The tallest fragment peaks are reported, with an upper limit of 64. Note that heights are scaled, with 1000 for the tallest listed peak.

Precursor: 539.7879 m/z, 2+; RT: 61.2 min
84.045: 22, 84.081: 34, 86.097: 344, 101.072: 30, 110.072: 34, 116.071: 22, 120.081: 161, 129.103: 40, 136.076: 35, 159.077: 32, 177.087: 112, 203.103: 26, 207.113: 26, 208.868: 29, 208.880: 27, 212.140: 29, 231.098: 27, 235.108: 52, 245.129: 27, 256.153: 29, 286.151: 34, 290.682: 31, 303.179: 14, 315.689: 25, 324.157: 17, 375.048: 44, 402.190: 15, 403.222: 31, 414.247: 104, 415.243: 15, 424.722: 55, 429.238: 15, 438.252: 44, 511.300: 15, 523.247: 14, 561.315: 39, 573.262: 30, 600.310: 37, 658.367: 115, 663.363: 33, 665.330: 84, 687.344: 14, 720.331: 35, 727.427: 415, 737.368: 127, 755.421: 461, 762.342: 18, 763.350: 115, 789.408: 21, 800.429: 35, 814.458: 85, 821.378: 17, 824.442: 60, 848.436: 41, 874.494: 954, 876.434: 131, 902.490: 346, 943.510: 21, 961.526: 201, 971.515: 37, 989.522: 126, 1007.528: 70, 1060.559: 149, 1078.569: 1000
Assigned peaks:
177.087  y2
324.157  y3
665.330  y6
286.151  b2
414.247  b3
511.300  b4
256.153  b4 2+
755.421  b6
902.490  b7
989.522  b8
159.077  y2-H2O
971.515  b8-H2O
727.427  a6
874.494  a7
961.526  a8
1078.569  precursor
84.045  imm E-H2O
84.081  imm K-NH3
120.081  imm F
Peptide call: REKPPFFSA
Certainty: confident, 99%
Chemical formula: C51H75N13O13
Theoretical neutral mass: 1077.5607 Da
Bond coverage: 6 of 8
Source protein: ATP-binding cassette sub-family C member 3 (ABCC3, O15438)
Residues: 191-199
Organism: Homo sapiens
Observed mass: 1077.561 Da
Residues whose order the peaks leave open: R1-E2, P5-F6

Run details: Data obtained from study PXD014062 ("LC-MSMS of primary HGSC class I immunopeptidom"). Organism of origin: Homo sapiens. Sample conditions: material: ovarian tumor tissue; clinical group: high-grade serous ovarian carcinoma; extract: MHC class I immunoprecipitated peptides (W6/32). Was there a digestion step? No, the peptides were measured without protease treatment. These spectra were measured on Q Exactive HF.